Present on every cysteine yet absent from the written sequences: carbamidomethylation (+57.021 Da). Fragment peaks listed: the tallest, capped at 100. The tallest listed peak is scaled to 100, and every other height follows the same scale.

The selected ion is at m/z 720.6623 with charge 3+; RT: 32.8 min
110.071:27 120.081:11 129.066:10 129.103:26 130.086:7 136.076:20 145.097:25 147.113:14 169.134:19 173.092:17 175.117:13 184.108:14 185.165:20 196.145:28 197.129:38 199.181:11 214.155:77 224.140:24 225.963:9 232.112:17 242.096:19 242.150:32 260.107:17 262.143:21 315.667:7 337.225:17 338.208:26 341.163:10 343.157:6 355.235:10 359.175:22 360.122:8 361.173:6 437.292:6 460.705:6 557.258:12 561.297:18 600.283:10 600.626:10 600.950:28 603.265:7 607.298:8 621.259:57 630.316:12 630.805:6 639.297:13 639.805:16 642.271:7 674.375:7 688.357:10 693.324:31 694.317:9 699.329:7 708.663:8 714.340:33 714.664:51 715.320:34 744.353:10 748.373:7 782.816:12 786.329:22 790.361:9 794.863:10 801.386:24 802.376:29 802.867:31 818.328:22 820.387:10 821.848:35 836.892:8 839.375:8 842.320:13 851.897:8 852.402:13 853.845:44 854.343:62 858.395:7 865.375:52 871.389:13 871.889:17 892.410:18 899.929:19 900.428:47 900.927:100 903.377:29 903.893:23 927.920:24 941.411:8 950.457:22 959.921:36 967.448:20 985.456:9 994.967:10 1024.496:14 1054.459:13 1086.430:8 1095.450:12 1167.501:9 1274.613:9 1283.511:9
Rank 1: QILVAANM[+15.9949]HADDPFPM[+15.9949]DDK
Probability: 99%
Molecular formula: C92H142N24O32S2
Calculated monoisotopic mass: 2158.9663 Da
Matched intensity: 43%
Bond coverage: 11 of 18
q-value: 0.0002
Observed mass: 2158.965 Da
Order taken from the database: Q1-I2, N7-A10, P13-F14, P15-M16
Annotation: 110.071 [imm(H)]; 120.081 [imm(F)]; 129.103 [y1-H2O]; 130.086 [y1-NH3]; 147.113 [y1]; 214.155 [a2]; 224.140 [b2-H2O]; 242.150 [b2]; 262.143 [y2]; 337.225 [b3-H2O]; 338.208 [b3-NH3]; 355.235 [b3]; 360.122 [int PM[+15.9949]D]; 557.258 [y5-CH4SO]; 621.259 [y5]; 639.297 [b12-H2O^2]; 639.805 [b12-NH3^2]; 699.329 [precursor-CH4SO^3]; 714.664 [precursor-H2O^3]; 782.816 [y13^2]; 786.329 [y14-CH4SO^2]; 818.328 [y14^2]; 821.848 [y15-CH4SO^2]; 853.845 [y15^2]; 854.343 [y15^2 13C]; 865.375 [y7]; 892.410 [b16^2]; 903.377 [y16^2]; 927.920 [y17-CH4SO^2]; 941.411 [b17-NH3^2]; 959.921 [y17^2]; 1095.450 [y9]

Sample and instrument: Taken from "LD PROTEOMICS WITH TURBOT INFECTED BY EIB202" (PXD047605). Taxon: Scophthalmus maximus. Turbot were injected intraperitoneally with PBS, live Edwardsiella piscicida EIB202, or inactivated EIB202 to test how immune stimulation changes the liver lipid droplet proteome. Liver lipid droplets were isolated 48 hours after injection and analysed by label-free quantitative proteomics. Sample conditions: material: liver lipid droplets; time: 48 hours post-injection; treatment: PBS injection (control). For digestion, trypsin was used. Which instrument and fragmentation? Q Exactive HF and HCD.